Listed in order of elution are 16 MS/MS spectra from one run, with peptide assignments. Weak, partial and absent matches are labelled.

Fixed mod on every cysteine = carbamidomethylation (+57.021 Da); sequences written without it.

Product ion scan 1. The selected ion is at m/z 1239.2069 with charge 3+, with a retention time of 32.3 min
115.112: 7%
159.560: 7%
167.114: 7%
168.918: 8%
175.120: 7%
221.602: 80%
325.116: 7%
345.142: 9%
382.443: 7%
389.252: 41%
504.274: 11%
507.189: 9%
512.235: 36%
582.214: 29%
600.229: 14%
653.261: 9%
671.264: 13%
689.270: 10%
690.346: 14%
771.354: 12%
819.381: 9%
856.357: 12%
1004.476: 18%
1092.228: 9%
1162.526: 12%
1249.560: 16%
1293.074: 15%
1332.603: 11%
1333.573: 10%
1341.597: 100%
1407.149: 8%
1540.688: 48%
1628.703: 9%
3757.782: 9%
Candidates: {"EASDGTGASQEPPTTDSQEAQSPGHSSAGQEGEDTLR picked at isotope +1": "90%"}
Observed mass: 3714.599 Da (M+1 peak)
Order taken from the database: E1-A8, S9-E11, P13-S22, P23-H25, S27-A28, G29-Q30, G32-E33, T35-L36
Annotated peaks: y1 (175.120) | y3 (389.252) | y4 (504.274) | y6 (690.346) | y7 (819.381) | y9 (1004.476) | y11 (1162.526) | y12 (1249.560) | y15 (1540.688) | y25^2 (1293.074) | y26^2 (1341.597) | b8 (689.270) | y26-18^2 (1332.603) | b7-18 (600.229) | b8-18 (671.264) | SQE internal (345.142) | PPTTD internal (512.235)

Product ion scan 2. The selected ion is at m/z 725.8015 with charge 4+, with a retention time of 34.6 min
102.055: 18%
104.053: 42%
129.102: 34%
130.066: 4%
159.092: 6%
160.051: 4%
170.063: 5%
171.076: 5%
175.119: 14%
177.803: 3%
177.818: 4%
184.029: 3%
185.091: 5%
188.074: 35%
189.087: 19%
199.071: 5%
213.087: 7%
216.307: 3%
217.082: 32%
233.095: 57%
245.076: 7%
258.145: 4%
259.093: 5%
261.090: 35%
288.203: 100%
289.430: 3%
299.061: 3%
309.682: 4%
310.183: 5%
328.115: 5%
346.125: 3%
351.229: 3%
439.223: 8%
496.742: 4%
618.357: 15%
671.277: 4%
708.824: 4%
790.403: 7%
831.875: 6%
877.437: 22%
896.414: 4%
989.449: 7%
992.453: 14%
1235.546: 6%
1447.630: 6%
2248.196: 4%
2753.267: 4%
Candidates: {"MESEEDSNWEKSPDNEDSGDSKDIR picked at isotope +1": "90%"}
Observed mass: 2899.177 Da (M+1 peak)
Order taken from the database: M1-E2, S3-N8, W9-E10, K11-S12, P13-D14, N15-E16, G19-D20, S21-D23
Annotated peaks: y1 (175.119) | y2 (288.203) | y5 (618.357) | y5^2 (309.682) | y7 (790.403) | y8 (877.437) | y8^2 (439.223) | y9^2 (496.742) | y11 (1235.546) | y13 (1447.630) | y15^2 (831.875) | y17^2 (989.449) | b2 (261.090) | a2 (233.095) | SP internal (185.091) | ES-28 internal (189.087) | ES-18 internal (199.071) | PD internal (213.087) | ES internal (217.082) | ED internal (245.076) | EK internal (258.145) | EE internal (259.093) | ESE-18 internal (328.115) | ESE internal (346.125) | imm. E (102.055) | imm. M (104.053) | imm. W (159.092) | y5^2 M+1 (310.183)

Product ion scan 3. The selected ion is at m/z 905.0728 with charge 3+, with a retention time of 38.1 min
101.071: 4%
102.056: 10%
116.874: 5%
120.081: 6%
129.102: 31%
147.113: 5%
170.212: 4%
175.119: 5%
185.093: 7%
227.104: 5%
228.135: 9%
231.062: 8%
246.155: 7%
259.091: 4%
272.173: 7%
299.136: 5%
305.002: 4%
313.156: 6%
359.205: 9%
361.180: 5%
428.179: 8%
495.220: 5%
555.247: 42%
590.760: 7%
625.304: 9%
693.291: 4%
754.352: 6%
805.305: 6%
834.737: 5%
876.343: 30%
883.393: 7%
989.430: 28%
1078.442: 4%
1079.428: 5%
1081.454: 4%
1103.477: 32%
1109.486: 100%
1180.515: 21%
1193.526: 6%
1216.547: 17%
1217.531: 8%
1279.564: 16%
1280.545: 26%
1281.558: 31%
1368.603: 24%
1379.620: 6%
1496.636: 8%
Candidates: {"KECEEEAINIQSTAPEEEHESPR picked at isotope +1": "90%"}
Observed mass: 2712.197 Da (M+1 peak)
Order taken from the database: K1-E6, P15-E16, H19-E20
Annotated peaks: y1 (175.119) | y2 (272.173) | y3 (359.205) | y5 (625.304) | y5^2 (313.156) | y6 (754.352) | y7 (883.393) | y9 (1109.486) | y9^2 (555.247) | y10 (1180.515) | y10^2 (590.760) | y11 (1281.558) | y12 (1368.603) | b6 (805.305) | b7 (876.343) | b8 (989.430) | b8^2 (495.220) | b9 (1103.477) | b10 (1216.547) | SP internal (185.093) | PE internal (227.104) | IN internal (228.135) | EE internal (259.091) | imm. Q (101.071) | imm. E (102.056)

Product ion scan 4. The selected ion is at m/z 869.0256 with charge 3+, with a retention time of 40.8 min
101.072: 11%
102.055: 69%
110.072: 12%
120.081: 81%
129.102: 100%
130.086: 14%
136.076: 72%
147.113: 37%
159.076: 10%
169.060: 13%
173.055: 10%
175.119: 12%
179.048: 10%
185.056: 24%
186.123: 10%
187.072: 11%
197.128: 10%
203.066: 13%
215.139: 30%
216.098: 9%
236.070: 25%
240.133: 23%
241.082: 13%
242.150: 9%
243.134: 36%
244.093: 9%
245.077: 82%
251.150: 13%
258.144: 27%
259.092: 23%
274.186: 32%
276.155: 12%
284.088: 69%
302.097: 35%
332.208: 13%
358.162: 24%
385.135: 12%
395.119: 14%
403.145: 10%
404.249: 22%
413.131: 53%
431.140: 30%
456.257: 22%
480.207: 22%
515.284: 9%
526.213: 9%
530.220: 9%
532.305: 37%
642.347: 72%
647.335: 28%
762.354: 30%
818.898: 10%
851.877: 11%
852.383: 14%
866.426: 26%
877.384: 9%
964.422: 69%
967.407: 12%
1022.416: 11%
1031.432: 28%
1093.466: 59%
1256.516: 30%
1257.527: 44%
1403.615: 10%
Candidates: {"EGDELEDN[Deamidated]GKNFYESDDDQKEK": "80%", "EGDELEDNGKN[Deamidated]FYESDDDQKEK": "20%"}
The fragments leave the site open.
Observed mass: 2604.055 Da
Annotated peaks (top candidate): y1 (147.113) | y2 (276.155) | y3 (404.249) | y4 (532.305) | y5 (647.335) | y6 (762.354) | y7 (877.384) | y8 (964.422) | y9 (1093.466) | y10 (1256.516) | y11 (1403.615) | y14^2 (851.877) | y17^2 (1031.432) | b2 (187.072) | b3 (302.097) | b4 (431.140) | y1-18 (129.102) | y1-17 (130.086) | y2-18 (258.144) | y4-17 (515.284) | y17-18^2 (1022.416) | b2-18 (169.060) | b3-18 (284.088) | b4-18 (413.131) | b5-18 (526.213) | a1 (102.055) | a2 (159.076) | a4 (403.145) | GD internal (173.055) | SD-18 internal (185.056) | GK internal (186.123) | SD internal (203.066) | EL-28 internal (215.139) | DQ-28 internal (216.098) | EL internal (243.134) | DQ internal (244.093) | DE internal (245.077) | DEL internal (358.162) | imm. Q (101.072) | imm. F (120.081) | imm. Y (136.076) | y14^2 M+1 (852.383) | y10 M+1 (1257.527)

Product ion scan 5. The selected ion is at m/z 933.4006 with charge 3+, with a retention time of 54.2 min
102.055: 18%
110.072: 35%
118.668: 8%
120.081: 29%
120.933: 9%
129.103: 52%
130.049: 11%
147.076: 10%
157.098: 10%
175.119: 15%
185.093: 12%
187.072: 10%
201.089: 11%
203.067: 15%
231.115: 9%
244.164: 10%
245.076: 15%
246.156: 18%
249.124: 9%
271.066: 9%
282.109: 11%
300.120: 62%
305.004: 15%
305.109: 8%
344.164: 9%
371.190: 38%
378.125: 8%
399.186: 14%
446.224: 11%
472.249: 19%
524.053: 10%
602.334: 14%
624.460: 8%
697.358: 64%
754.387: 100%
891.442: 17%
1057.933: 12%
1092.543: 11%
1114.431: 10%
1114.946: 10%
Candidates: {"PSDVGNLDDFAESDEDEAHGPGAPEAR picked at isotope +1": "90%"}
Observed mass: 2797.180 Da (M+1 peak)
Order taken from the database: P1-S2, G5-L7, D8-A18, P21-A23, P24-E25
Annotated peaks: y1 (175.119) | y2 (246.156) | y4 (472.249) | y7 (697.358) | y8 (754.387) | y9 (891.442) | y9^2 (446.224) | y20^2 (1057.933) | b2 (185.093) | b3 (300.120) | b4 (399.186) | b3-18 (282.109) | a2 (157.098) | a4 (371.190) | AE internal (201.089) | SD internal (203.067) | DE internal (245.076) | imm. E (102.055) | imm. H (110.072) | imm. F (120.081)

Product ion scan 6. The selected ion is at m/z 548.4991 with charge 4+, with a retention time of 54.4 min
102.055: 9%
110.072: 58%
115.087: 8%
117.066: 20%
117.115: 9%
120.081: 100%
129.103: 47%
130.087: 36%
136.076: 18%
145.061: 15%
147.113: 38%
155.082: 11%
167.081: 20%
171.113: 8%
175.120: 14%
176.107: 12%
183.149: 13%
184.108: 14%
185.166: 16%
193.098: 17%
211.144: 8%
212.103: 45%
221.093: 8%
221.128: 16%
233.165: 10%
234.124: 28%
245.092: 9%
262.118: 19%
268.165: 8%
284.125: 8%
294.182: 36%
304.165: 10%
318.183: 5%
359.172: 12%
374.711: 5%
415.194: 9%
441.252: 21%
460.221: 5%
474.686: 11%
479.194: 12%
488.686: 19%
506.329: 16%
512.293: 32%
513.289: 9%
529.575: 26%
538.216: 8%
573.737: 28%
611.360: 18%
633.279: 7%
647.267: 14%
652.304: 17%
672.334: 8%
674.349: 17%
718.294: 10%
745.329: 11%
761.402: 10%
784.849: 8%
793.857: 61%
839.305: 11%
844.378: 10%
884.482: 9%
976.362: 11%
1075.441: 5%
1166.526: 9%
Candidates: {"GSPNFTPGEHCEEHVAFFK picked at isotope +1": "90%"}
Observed mass: 2189.967 Da (M+1 peak)
Order taken from the database: G1-S2, P3-F5, G8-E9, C11-E13
Annotated peaks: y1 (147.113) | y2 (294.182) | y3 (441.252) | y3^2 (221.128) | y4 (512.293) | y5 (611.360) | y6^2 (374.711) | y9 (1166.526) | y10^2 (652.304) | y12^2 (745.329) | y13^2 (793.857) | y13^3 (529.575) | y14^2 (844.378) | b2 (145.061) | y1-18 (129.103) | y1-17 (130.087) | y13-18^2 (784.849) | a2 (117.066) | PG internal (155.082) | VA internal (171.113) | PN-28 internal (184.108) | PN internal (212.103) | NF-28 internal (234.124) | NF internal (262.118) | PGE internal (284.125) | VAF internal (318.183) | PNF internal (359.172) | PNFT internal (460.221) | imm. E (102.055) | imm. H (110.072) | imm. F (120.081)

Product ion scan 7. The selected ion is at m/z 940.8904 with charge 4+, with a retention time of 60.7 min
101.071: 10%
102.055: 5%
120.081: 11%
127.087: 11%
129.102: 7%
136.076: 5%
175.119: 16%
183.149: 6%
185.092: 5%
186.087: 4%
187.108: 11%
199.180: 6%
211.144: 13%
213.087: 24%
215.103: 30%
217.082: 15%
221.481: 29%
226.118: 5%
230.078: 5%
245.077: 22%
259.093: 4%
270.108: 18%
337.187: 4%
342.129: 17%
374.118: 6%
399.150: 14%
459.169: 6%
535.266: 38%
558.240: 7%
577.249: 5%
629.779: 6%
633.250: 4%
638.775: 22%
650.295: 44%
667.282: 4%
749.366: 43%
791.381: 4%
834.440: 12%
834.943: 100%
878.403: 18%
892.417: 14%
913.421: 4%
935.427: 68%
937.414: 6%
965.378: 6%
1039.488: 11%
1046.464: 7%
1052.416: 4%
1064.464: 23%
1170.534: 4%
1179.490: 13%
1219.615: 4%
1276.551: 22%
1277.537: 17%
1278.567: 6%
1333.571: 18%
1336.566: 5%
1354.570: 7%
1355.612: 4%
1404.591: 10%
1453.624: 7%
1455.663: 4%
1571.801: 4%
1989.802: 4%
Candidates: {"VDVDEYDENKFVDEEDGGDGQAGPDEGEVDSCLR picked at isotope +1": "90%"}
Observed mass: 3759.532 Da (M+1 peak)
Order taken from the database: V1-D2, V3-E5, Y6-E8, N9-F11, D13-Q21, S31-L33
Annotated peaks: y1 (175.119) | y4 (535.266) | y5 (650.295) | y6 (749.366) | y7 (878.403) | y8 (935.427) | y9 (1064.464) | y10 (1179.490) | y11 (1276.551) | y11^2 (638.775) | y12 (1333.571) | y12^2 (667.282) | y13 (1404.591) | b2 (215.103) | b5 (558.240) | b8 (965.378) | b11 (1354.570) | b12 (1453.624) | y9-18 (1046.464) | y11-18^2 (629.779) | b11-18 (1336.566) | a2 (187.108) | PD-28 internal (185.092) | GQ internal (186.087) | PD internal (213.087) | DE-28 internal (217.082) | AGP internal (226.118) | DGG internal (230.078) | DE internal (245.077) | EE internal (259.093) | GPD internal (270.108) | PDE internal (342.129) | DEE internal (374.118) | GPDE internal (399.150) | DVDE internal (459.169) | imm. Q (101.071) | imm. E (102.055) | imm. F (120.081) | imm. Y (136.076)

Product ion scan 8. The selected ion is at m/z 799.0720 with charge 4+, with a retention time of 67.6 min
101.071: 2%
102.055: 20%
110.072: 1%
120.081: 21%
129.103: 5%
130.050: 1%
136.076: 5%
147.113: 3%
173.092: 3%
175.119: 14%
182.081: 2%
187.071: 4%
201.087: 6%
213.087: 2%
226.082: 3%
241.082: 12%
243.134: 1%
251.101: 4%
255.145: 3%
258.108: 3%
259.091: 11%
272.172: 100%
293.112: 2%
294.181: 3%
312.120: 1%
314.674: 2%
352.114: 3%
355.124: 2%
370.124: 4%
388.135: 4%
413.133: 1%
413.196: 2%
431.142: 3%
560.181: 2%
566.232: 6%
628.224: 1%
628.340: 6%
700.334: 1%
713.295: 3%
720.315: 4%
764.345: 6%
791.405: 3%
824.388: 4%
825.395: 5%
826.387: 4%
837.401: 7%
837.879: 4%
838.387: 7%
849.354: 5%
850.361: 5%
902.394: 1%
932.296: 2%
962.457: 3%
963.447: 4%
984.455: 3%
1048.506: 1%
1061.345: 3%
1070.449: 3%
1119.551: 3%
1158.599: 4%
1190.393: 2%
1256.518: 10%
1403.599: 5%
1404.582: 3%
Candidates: {"ENEN[Deamidated]GEEEEEEAEFGEEDLFHQQGDPR": "90%"}
Observed mass: 3192.259 Da
Order taken from the database: E1-E8, E11-A12, G15-L19, Q22-D25
Annotated peaks: y1 (175.119) | y2 (272.172) | y6 (700.334) | y7 (837.401) | y8 (984.455) | y13^2 (764.345) | y14^2 (837.879) | y15^2 (902.394) | b8 (932.296) | b9 (1061.345) | b10 (1190.393) | y2-17 (255.145) | b2-18 (226.082) | b3-18 (355.124) | a1 (102.055) | EA-28 internal (173.092) | GE internal (187.071) | EA internal (201.087) | DP internal (213.087) | EE-18 internal (241.082) | EE internal (259.091) | EEE-18 internal (370.124) | EEE internal (388.135) | EN[Deamidated]GE internal (431.142) | imm. Q (101.071) | imm. H (110.072) | imm. F (120.081) | y14^2 M+1 (838.387)

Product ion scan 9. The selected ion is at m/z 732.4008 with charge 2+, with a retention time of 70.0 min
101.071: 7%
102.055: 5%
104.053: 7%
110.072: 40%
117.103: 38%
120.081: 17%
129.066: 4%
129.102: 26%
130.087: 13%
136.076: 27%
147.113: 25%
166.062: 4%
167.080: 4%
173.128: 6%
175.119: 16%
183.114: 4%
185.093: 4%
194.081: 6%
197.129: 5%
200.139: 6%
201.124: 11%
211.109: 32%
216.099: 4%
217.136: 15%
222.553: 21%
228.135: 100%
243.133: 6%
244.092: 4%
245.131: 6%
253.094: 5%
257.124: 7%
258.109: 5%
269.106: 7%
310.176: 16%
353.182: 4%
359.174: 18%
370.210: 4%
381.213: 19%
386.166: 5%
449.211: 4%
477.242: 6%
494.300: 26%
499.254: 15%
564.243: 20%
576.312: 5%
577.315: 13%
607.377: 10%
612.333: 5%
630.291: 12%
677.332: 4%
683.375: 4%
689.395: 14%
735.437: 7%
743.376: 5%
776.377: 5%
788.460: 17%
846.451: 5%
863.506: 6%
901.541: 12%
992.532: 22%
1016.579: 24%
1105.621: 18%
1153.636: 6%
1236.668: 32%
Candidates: {"VQMLEQQILAYK": "99%"}
Observed mass: 1462.787 Da
Order taken from the database: V1-Q2
Annotated peaks: y1 (147.113) | y2 (310.176) | y3 (381.213) | y4 (494.300) | y5 (607.377) | y6 (735.437) | y7 (863.506) | y8 (992.532) | y9 (1105.621) | y10 (1236.668) | b2 (228.135) | b3 (359.174) | y1-18 (129.102) | y1-17 (130.087) | b2-17 (211.109) | a2 (200.139) | ML-28 internal (217.136) | LE internal (243.133) | ML internal (245.131) | QQ internal (257.124) | EQ internal (258.109) | QQI internal (370.210) | EQQ internal (386.166) | LEQQ internal (499.254) | imm. Q (101.071) | imm. E (102.055) | imm. M (104.053) | imm. Y (136.076)

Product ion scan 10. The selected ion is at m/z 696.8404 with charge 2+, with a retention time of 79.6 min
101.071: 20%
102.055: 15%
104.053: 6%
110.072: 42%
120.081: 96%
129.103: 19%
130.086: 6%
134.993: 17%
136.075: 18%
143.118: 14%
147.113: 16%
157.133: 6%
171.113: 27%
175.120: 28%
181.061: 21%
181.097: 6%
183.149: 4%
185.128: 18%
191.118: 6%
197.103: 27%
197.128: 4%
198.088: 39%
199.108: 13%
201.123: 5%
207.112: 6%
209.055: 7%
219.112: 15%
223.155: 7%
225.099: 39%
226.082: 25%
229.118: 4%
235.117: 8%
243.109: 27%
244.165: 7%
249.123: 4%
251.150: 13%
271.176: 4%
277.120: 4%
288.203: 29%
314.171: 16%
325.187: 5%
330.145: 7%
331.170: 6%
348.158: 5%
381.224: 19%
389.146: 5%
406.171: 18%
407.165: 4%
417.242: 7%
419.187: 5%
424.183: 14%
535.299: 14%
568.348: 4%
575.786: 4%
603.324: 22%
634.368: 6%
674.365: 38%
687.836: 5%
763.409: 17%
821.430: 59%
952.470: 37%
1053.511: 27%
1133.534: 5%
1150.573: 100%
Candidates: {"QNPTMFAWEIR": "99%"}
Observed mass: 1391.666 Da
Order taken from the database: Q1-N2
Annotated peaks: y1 (175.120) | y2 (288.203) | y3 (417.242) | y4 (603.324) | y5 (674.365) | y6 (821.430) | y7 (952.470) | y8 (1053.511) | y9 (1150.573) | y9^2 (575.786) | b2 (243.109) | y2-17 (271.176) | y9-17 (1133.534) | b2-18 (225.099) | b2-17 (226.082) | b4-17 (424.183) | a1 (101.071) | p-18^2 (687.836) | PT-28 internal (171.113) | PT-18 internal (181.097) | FA-28 internal (191.118) | PT internal (199.108) | FA internal (219.112) | imm. E (102.055) | imm. M (104.053) | imm. F (120.081)

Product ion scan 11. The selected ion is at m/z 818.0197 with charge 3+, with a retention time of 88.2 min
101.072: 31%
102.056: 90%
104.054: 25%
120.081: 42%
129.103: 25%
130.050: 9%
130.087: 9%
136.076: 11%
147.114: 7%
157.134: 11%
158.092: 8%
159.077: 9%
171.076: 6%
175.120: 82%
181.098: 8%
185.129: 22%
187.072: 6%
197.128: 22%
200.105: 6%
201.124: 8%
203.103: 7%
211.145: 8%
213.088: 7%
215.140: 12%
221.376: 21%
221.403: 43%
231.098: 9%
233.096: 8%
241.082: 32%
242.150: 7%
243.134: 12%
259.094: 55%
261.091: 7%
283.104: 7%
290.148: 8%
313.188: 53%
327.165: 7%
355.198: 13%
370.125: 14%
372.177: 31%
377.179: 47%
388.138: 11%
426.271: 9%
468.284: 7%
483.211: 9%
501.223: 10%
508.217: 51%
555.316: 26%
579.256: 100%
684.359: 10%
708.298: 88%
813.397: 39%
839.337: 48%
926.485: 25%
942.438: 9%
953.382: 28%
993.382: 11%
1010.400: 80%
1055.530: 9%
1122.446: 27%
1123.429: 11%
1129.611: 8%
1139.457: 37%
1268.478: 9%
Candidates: {"IAQLEEELEEEQ[Deamidated]GNMEAMSDR": "99%"}
Observed mass: 2451.037 Da
Order taken from the database: I1-A2
Annotated peaks: y1 (175.120) | y2 (290.148) | y3 (377.179) | y4 (508.217) | y5 (579.256) | y6 (708.298) | y7 (839.337) | y8 (953.382) | y9 (1010.400) | y10 (1139.457) | y11 (1268.478) | b2 (185.129) | b3 (313.188) | b4 (426.271) | b5 (555.316) | b6 (684.359) | b7 (813.397) | b8 (926.485) | b9 (1055.530) | y1-17 (158.092) | y9-17 (993.382) | a2 (157.134) | Q[Deamidated]G-28 internal (159.077) | Q[Deamidated]G internal (187.072) | AQ internal (200.105) | LE-28 internal (215.140) | EE-28 internal (231.098) | ME-28 internal (233.096) | EE-18 internal (241.082) | QL internal (242.150) | LE internal (243.134) | EE internal (259.094) | ME internal (261.091) | EEE-18 internal (370.125) | LEE internal (372.177) | EEE internal (388.138) | LEEE internal (501.223) | imm. Q (101.072) | imm. E (102.056) | imm. M (104.054)

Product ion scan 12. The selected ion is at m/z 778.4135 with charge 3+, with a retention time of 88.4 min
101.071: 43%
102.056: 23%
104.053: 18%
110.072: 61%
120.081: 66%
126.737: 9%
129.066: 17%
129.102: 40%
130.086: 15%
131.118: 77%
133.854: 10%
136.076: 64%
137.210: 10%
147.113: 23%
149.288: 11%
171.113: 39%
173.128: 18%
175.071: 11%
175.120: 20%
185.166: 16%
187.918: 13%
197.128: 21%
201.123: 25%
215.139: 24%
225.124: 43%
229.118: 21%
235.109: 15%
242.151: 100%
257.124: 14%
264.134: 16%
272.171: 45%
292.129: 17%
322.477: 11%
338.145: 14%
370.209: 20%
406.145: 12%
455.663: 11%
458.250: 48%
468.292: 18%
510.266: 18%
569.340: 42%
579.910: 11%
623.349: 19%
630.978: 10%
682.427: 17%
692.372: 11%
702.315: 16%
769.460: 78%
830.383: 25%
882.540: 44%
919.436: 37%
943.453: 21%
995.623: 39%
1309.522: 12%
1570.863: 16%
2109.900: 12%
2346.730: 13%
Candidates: {"LQQYMVTTDEQLISLTHAIK picked at isotope +1": "90%"}
Observed mass: 2332.219 Da (M+1 peak)
Order taken from the database: L1-Q2, Y4-Q11, H17-I19
Annotated peaks: y1 (147.113) | y4 (468.292) | y5 (569.340) | y6 (682.427) | y7 (769.460) | y8 (882.540) | y9 (995.623) | b2 (242.151) | b3 (370.209) | y1-18 (129.102) | y1-17 (130.086) | b2-17 (225.124) | imm. Q (101.071) | imm. E (102.056) | imm. M (104.053) | imm. H (110.072) | imm. Y (136.076)

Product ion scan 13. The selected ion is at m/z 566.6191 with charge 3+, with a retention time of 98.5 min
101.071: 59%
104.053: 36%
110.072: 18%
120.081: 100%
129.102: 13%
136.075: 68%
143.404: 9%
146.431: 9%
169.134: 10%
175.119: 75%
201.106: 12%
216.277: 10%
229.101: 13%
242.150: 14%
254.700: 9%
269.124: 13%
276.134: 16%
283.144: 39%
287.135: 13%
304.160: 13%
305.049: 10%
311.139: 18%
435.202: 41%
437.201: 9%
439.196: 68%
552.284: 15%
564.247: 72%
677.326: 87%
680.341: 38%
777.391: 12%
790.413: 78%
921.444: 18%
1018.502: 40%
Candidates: {"YFQLQPMLLEMER": "99%"}
Observed mass: 1696.835 Da
Order taken from the database: Y1-F2
Annotated peaks: y1 (175.119) | y2 (304.160) | y3 (435.202) | y4 (564.247) | y5 (677.326) | y6 (790.413) | y7 (921.444) | y8 (1018.502) | b2 (311.139) | b3 (439.196) | b4 (552.284) | b5 (680.341) | b6 (777.391) | y2-17 (287.135) | a2 (283.144) | PM-28 internal (201.106) | PM internal (229.101) | QL internal (242.150) | FQ internal (276.134) | imm. Q (101.071) | imm. M (104.053) | imm. F (120.081) | imm. Y (136.075)

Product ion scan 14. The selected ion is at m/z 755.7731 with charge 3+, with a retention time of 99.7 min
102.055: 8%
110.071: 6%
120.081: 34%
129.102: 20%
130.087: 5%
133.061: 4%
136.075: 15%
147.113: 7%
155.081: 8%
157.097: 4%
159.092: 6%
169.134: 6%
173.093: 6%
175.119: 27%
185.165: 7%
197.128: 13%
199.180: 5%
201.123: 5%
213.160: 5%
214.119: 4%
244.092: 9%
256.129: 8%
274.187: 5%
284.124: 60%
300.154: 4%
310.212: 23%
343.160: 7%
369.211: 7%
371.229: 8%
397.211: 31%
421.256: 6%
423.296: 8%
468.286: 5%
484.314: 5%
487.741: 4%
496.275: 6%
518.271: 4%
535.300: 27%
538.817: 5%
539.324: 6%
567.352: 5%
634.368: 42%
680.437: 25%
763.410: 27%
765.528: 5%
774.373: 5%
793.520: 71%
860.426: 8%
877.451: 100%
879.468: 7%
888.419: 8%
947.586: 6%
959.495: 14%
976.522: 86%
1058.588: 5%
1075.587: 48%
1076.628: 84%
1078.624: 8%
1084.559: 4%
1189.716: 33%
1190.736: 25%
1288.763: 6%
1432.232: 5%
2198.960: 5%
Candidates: {"KLEPVLLPGEIVVNEVNFVR picked at isotope +1": "90%"}
Observed mass: 2264.297 Da (M+1 peak)
Order taken from the database: K1-E3, P8-G9
Annotated peaks: y1 (175.119) | y2 (274.187) | y3 (421.256) | y4 (535.300) | y5 (634.368) | y6 (763.410) | y7 (877.451) | y8 (976.522) | y9 (1075.587) | b3 (371.229) | b4 (468.286) | b5 (567.352) | b6 (680.437) | b7 (793.520) | b9 (947.586) | b10 (1076.628) | b10^2 (538.817) | b11 (1189.716) | y4-17 (518.271) | y7-17 (860.426) | y8-17 (959.495) | a7 (765.528) | PG internal (155.081) | PV-28 internal (169.134) | VL-28 internal (185.165) | PV internal (197.128) | VL internal (213.160) | VN internal (214.119) | NE internal (244.092) | PGE internal (284.124) | GEI internal (300.154) | PVL internal (310.212) | VNE internal (343.160) | LPGE internal (397.211) | PVLL internal (423.296) | PGEIV internal (496.275) | imm. E (102.055) | imm. F (120.081)

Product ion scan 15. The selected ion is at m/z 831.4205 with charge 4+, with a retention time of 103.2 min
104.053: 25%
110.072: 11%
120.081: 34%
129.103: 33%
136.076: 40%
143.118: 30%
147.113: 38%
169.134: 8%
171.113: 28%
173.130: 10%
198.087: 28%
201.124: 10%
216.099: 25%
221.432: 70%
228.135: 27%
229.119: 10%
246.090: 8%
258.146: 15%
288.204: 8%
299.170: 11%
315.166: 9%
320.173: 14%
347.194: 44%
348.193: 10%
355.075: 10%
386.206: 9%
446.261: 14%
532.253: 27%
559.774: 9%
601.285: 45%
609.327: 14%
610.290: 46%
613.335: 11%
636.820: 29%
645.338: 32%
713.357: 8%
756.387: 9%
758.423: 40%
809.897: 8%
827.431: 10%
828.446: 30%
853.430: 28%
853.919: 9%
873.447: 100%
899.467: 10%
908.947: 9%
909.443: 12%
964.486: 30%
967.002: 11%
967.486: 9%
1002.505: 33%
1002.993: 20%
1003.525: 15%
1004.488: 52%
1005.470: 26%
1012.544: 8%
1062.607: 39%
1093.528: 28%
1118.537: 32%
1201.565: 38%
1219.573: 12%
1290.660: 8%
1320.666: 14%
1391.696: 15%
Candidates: {"YRPDLIDMNTVAVQSNLANLEHAFYVAEK picked at isotope +1": "90%"}
Observed mass: 3321.653 Da (M+1 peak)
Order taken from the database: Y1-R2, P3-D4, V13-Q14, S15-N16, N19-L20, A27-E28
Annotated peaks: y1 (147.113) | y3 (347.194) | y4 (446.261) | y5 (609.327) | y6 (756.387) | y7 (827.431) | y8 (964.486) | y9 (1093.528) | y11 (1320.666) | y12 (1391.696) | y15^2 (853.430) | y17^2 (967.002) | y18^2 (1002.505) | b2 (320.173) | b4 (532.253) | b5 (645.338) | b6 (758.423) | b7 (873.447) | b8 (1004.488) | b9 (1118.537) | b9^2 (559.774) | b10 (1219.573) | b10^2 (610.290) | b16^2 (909.443) | y1-18 (129.103) | y2-18 (258.146) | y16-17^2 (908.947) | b10-18 (1201.565) | b10-18^2 (601.285) | VA-28 internal (143.118) | VA internal (171.113) | TV-28 internal (173.130) | NT-18 internal (198.087) | TV internal (201.124) | NT internal (216.099) | VQ internal (228.135) | DL internal (229.119) | MN internal (246.090) | AVQ internal (299.170) | NTV internal (315.166) | NTVA internal (386.206) | imm. M (104.053) | imm. H (110.072) | imm. F (120.081) | imm. Y (136.076)

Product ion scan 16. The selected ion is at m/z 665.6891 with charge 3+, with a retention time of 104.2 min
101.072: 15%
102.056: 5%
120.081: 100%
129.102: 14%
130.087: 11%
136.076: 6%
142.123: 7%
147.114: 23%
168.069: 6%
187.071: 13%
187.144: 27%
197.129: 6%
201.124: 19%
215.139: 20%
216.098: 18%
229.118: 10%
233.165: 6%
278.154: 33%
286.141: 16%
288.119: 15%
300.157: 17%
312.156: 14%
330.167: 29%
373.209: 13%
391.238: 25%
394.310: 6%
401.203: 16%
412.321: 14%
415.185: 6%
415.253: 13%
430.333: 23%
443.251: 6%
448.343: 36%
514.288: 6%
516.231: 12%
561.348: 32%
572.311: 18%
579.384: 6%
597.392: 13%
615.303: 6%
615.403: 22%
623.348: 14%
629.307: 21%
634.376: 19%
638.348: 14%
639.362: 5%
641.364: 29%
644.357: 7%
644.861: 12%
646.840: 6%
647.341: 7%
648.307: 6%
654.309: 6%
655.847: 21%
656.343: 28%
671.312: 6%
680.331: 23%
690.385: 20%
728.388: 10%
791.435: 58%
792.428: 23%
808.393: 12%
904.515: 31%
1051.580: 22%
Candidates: {"ITDIGEVSQFLTEGIIMK picked at isotope +1": "90%"}
Observed mass: 1994.045 Da (M+1 peak)
Order taken from the database: I1-T2, G5-E6, S8-Q9, G14-I15
Annotated peaks: y1 (147.114) | y2 (278.154) | y3 (391.238) | y5 (561.348) | y6 (690.385) | y7 (791.435) | y8 (904.515) | y9 (1051.580) | b2 (215.139) | b3 (330.167) | b4 (443.251) | b6 (629.307) | b7 (728.388) | y1-18 (129.102) | y1-17 (130.087) | b2-18 (197.129) | b3-18 (312.156) | a2 (187.144) | a4 (415.253) | GE internal (187.071) | DI-28 internal (201.124) | SQ internal (216.098) | DI internal (229.118) | DIG internal (286.141) | TEG internal (288.119) | IGE internal (300.157) | LTEG internal (401.203) | DIGE internal (415.185) | imm. Q (101.072) | imm. E (102.056) | imm. F (120.081)

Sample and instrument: Sample species: Homo sapiens. Proteins were digested with trypsin. Fragmentation technique: HCD.